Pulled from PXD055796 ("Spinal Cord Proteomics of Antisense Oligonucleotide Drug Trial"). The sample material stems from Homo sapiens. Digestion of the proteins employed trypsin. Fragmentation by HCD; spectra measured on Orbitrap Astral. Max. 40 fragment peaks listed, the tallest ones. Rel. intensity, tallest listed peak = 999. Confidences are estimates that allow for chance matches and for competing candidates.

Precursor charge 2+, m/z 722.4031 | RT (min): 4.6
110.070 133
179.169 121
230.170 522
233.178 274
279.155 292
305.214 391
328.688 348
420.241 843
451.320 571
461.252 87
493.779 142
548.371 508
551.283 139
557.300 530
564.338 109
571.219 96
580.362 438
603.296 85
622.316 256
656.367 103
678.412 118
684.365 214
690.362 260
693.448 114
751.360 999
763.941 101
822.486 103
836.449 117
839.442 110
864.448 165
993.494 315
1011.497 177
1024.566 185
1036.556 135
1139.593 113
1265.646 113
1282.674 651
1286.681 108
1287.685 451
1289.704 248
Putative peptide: (+304.21)-DMAEIEK(+304.21), 99%
Elemental formula: C50[13C]14H108N10[15N]4O20S
Calculated mass: 1442.7936 Da
Error: -1.4 ppm
Share of listed intensity explained: 43%
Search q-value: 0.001
From protein: Thymosin beta-4 (TMSB4X, P62328)
Position in protein: 6-12
Taxon: Homo sapiens
Measured neutral mass: 1442.792 Da
Peptide ends: one end was not made by the enzyme
Peak annotations:
m/z 305.214: cleaved tag
m/z 420.241: b1
m/z 451.320: y1
m/z 551.283: b2
m/z 580.362: y2
m/z 622.316: b3
m/z 693.448: y3
m/z 751.360: b4
m/z 822.486: y4
m/z 836.449: a5
m/z 864.448: b5
m/z 993.494: b6
m/z 1024.566: y6